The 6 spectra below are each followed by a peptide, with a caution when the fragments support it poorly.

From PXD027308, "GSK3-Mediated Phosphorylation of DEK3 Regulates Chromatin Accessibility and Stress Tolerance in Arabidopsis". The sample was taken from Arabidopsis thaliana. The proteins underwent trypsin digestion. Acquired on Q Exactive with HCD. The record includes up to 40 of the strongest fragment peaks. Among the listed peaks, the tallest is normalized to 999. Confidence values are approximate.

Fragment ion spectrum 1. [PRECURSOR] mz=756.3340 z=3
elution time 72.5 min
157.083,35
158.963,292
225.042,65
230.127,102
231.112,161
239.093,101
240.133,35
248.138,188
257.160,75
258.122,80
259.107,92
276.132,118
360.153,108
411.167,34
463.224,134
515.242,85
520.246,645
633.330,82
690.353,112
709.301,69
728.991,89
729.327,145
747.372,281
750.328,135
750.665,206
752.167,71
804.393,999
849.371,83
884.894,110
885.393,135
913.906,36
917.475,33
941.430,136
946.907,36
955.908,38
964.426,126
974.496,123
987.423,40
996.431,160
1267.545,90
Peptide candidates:
1) QFTSSSSM[+15.9949]KGSC[+45.9877]GIGGGIGGGSSR, 90%
Annotated peaks:
a2	248.138
b2-H2O	258.122
b2-NH3	259.107
b2	276.132
b3-NH3	360.153
y5	463.224
y6	520.246
y7	633.330
y8	690.353
y9	747.372
precursor-H2O^3	750.328
precursor-H2O^3 M+1	750.665
y10	804.393
y11	917.475
y22-CH4SO^2	964.426
y12	974.496
y22-H2O^2	987.423
y22^2	996.431
y15	1267.545

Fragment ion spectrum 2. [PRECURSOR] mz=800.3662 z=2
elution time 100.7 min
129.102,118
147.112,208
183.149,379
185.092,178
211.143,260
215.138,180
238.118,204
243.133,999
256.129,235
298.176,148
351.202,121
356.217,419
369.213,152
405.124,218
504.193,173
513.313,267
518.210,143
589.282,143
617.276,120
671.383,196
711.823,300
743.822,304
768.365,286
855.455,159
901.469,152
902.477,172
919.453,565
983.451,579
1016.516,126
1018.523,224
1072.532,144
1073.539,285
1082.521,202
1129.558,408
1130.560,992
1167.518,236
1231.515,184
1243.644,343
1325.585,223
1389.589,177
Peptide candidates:
1) LPSAC[+45.9877]VGDM[+15.9949]VM[+15.9949]ATVK, 90%
Annotated peaks:
y1-H2O	129.102
y1	147.112
a2	183.149
b2	211.143
internal PSA-H2O	238.118
internal PSA	256.129
b3	298.176
b4-H2O	351.202
b4	369.213
internal PSAC[+45.9877]	405.124
internal PSAC[+45.9877]V	504.193
b5	518.210
a6	589.282
b6	617.276
y14-CH4SO^2	711.823
y14^2	743.822
precursor-CH4SO^2	768.365
y9-CH4SO	919.453
y9	983.451
y10-CH4SO	1018.523
y10	1082.521
y11-CH4SO	1167.518
y11	1231.515
y13-CH4SO	1325.585
y13	1389.589

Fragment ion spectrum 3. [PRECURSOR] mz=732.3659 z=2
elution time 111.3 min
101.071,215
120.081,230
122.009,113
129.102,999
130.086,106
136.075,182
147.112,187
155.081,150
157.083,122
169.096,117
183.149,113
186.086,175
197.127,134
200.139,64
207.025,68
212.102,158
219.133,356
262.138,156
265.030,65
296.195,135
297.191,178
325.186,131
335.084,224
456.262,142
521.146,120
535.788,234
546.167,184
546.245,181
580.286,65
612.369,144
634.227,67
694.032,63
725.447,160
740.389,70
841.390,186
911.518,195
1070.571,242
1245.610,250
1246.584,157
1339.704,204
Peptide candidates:
1) TSKPVVIADC[+45.9877]GQIS, 90%
Taxon: Arabidopsis thaliana
Annotated peaks:
immonium Q	101.071
y2	219.133
b9^2	456.262
b6	612.369
b7	725.447
b9	911.518

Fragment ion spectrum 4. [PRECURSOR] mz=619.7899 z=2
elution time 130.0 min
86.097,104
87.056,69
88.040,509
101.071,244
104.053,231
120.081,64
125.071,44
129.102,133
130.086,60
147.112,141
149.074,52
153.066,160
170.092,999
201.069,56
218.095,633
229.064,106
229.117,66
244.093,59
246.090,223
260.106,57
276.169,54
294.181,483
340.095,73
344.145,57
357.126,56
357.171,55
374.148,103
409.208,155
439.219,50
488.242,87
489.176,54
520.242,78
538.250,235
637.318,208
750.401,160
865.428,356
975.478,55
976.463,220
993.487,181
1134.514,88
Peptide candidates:
1) NMQDLVEDFK, 99%
Intensity explained: 76% | Taxon: Homo sapiens
Annotated peaks:
immonium L/I	86.097
a1	87.056
immonium D	88.040
immonium Q	101.071
immonium M	104.053
immonium F	120.081
y1-H2O	129.102
y1-NH3	130.086
y1	147.112
a2	218.095
b2-NH3	229.064
internal DL	229.117
internal QD	244.093
b2	246.090
internal MQ	260.106
y2-H2O	276.169
y2	294.181
internal VED	344.145
b3	374.148
y3	409.208
y8-H2O^2	488.242
b4	489.176
y4-H2O	520.242
y4	538.250
y5	637.318
y6	750.401
y7	865.428
y8-H2O	975.478
y8-NH3	976.463
y8	993.487

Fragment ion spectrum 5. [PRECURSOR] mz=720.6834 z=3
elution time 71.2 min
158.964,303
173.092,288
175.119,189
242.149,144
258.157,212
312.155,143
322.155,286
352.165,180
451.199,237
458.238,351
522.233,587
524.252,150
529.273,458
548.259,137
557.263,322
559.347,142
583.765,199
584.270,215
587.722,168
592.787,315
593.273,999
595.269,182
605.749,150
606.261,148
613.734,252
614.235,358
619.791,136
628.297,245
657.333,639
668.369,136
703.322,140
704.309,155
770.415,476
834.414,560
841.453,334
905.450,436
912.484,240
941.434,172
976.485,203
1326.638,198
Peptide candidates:
1) TAGNKPVDQSDAAAIQAAEM(+15.99)R, 99%
Intensity explained: 82%
Annotated peaks:
b2	173.092
y1	175.119
internal IQ	242.149
y2-CH4SO	258.157
internal PVD	312.155
y2	322.155
y6-H2O^2	352.165
y3	451.199
y4-CH4SO	458.238
y4	522.233
y5-CH4SO	529.273
b11-H2O^2	548.259
b11^2	557.263
b12-H2O^2	583.765
b12-NH3^2	584.270
b12^2	592.787
y5	593.273
b13-NH3^2	619.791
b13^2	628.297
y6-CH4SO	657.333
b7	668.369
y6-H2O	703.322
y6-NH3	704.309
y7-CH4SO	770.415
y7	834.414
y8-CH4SO	841.453
y8	905.450
y9-CH4SO	912.484
y9	976.485
b14	1326.638

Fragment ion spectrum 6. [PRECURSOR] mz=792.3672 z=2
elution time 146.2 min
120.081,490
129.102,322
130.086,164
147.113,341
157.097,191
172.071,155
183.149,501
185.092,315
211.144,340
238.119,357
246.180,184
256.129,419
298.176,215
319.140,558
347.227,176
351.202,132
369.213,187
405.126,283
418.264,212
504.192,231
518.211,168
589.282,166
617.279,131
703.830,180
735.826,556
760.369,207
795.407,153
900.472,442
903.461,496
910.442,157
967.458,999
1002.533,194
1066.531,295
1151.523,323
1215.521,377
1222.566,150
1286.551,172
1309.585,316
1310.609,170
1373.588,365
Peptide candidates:
1) LPSAC[+45.9877]VGDMVM[+15.9949]ATVK, 50%
2) LPSAC[+45.9877]VGDM[+15.9949]VMATVK, 40%
Positional isomers that this scan does not fully resolve.
Annotated peaks (first sequence):
y1-H2O	129.102
y1-NH3	130.086
y1	147.113
internal VG	157.097
a2	183.149
internal PS	185.092
b2	211.144
internal PSA-H2O	238.119
y2	246.180
internal PSA	256.129
b3	298.176
y3	347.227
b4-H2O	351.202
b4	369.213
internal PSAC[+45.9877]	405.126
y4	418.264
internal PSAC[+45.9877]V	504.192
b5	518.211
a6	589.282
b6	617.279
y14-CH4SO^2	703.830
y14^2	735.826
precursor-CH4SO^2	760.369
y7	795.407
y9-CH4SO	903.461
y8	910.442
y9	967.458
y10-CH4SO	1002.533
y10	1066.531
y11-CH4SO	1151.523
y11	1215.521
y12-CH4SO	1222.566
y12	1286.551
y13-CH4SO	1309.585
y13	1373.588